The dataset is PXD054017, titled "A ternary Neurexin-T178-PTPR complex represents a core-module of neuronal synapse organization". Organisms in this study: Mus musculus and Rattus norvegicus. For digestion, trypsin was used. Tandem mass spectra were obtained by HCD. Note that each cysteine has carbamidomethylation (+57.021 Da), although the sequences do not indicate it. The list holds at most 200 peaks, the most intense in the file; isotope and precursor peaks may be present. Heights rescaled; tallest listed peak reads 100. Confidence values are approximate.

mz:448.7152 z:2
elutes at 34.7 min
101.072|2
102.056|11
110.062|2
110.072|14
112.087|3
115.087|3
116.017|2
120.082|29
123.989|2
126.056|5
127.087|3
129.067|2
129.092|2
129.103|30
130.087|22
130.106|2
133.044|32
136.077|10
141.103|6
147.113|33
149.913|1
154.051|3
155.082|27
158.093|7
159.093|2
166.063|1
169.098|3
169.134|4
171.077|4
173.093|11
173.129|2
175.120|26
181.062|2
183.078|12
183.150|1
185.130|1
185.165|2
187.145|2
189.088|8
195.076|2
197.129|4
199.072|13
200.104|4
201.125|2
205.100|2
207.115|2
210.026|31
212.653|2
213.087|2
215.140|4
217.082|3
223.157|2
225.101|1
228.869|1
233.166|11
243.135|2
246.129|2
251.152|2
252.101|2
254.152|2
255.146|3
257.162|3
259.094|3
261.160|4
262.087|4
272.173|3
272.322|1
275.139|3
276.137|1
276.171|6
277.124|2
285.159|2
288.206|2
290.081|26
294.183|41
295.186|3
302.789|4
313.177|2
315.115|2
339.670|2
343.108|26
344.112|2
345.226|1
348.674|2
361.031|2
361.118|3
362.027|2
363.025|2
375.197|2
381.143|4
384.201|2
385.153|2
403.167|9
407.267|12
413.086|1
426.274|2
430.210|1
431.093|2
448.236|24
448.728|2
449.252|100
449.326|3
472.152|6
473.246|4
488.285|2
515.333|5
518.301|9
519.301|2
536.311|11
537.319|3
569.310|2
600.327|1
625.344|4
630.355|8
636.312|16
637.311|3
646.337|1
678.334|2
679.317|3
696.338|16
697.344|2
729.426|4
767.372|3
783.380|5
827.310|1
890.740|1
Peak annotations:
* 102.056 = a1
* 120.082 = Imm-F
* 129.103 = y1-H2O
* 130.087 = y1-NH3
* 130.106 = y1-H2O M+1
* 133.044 = Imm-C(cam)
* 147.113 = y1
* 173.093 = a2
* 183.078 = b2-H2O
* 276.171 = y2-H2O
* 294.183 = y2
* 295.186 = y2 M+1
* 339.670 = y5-H2O^2+
* 343.108 = b3-H2O
* 344.112 = b3-H2O M+1
* 348.674 = y5^2+
* 361.118 = b3
* 385.153 = internal CEI-H2O
* 403.167 = internal CEI
* 407.267 = y3
* 472.152 = b4-H2O
* 518.301 = y4-H2O
* 519.301 = y4-H2O M+1
* 536.311 = y4
* 537.319 = y4 M+1
* 678.334 = y5-H2O
* 679.317 = y5-NH3
* 696.338 = y5
* 697.344 = y5 M+1
* 767.372 = y6
Proposed sequence: EACEIFK (confidence 99%)
Chemical formula: C39H61N9O13S
Precursor mass error: +5.5 ppm
Share of listed intensity explained: 40%
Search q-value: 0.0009
Residues the ladder does not order: none